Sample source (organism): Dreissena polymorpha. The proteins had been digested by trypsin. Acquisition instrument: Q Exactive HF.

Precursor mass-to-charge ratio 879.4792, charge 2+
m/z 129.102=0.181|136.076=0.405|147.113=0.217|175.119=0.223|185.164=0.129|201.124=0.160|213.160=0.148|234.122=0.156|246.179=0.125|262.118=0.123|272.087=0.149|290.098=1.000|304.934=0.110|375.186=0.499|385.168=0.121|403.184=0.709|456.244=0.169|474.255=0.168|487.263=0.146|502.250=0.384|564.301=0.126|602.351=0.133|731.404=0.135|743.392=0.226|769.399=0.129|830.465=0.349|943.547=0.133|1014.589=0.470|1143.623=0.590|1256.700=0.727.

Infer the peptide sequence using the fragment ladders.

Precursor: m/z 879.4792; charge: 2+; neutral mass: 1756.944 Da.

The y series is read from the C-terminus and starts from water plus a proton (19.018):
y1 147.113: +128.095 = K
y2 246.179: +99.066 = V
y 602.351: +356.172 = an unread stretch
y 731.404: +129.053 = E
y 830.465: +99.061 = V
y 943.547: +113.082 = L/I
y 1014.589: +71.042 = A
y 1143.623: +129.034 = E
y 1256.700: +113.077 = L/I
From the final y ion to the full peptide (MH+): 501.25 = an unread stretch

b fragments, read from the N-terminus, starting with one proton (1.007):
b 290.098: +289.091 = a mass that would fit C(+57.02) + E
b 403.184: +113.086 = L/I
b 502.250: +99.066 = V

Together the steps give (289.091 Da)LVLEALVE(356.172 Da)VK, with each open stretch written as its mass. Mass does not tell L from I, so L stands for either.

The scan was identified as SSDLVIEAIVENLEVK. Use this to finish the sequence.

Gap 289.091 -> SSD (289.091)
Gap 356.172 -> NLE (356.170)
Peptide mass: 1756.946 Da (calculated).

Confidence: 99%
Explained peaks: y1-H2O (129.102), y1 (147.113), int. LV-CO (185.164), int. LV (213.160), y2 (246.179), b3-H2O (272.087), b3 (290.098), a4 (375.186), b4-H2O (385.168), b4 (403.184), int. IVEN (456.244), a5 (474.255), b5 (502.250), y5 (602.351), y6 (731.404), y7 (830.465), y8 (943.547), y9 (1014.589), y10 (1143.623), y11 (1256.700)